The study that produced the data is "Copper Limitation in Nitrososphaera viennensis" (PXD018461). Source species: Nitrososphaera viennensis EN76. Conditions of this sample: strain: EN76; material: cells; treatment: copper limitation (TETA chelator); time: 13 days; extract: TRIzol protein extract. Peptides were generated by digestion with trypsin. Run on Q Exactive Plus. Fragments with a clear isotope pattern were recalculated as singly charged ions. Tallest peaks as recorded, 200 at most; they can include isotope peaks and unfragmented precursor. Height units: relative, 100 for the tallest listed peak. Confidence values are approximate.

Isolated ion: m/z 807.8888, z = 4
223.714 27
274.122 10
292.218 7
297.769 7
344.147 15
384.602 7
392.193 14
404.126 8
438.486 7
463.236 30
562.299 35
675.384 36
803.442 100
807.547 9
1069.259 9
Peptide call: IC(cam)DQVFALDDDIRYAGVIDDMGALVAGGMK (about even)
Peaks accounted for: 803.442 -> y9, 675.384 -> y7, 562.299 -> y6, 463.236 -> y5, 392.193 -> y4, 274.122 -> b2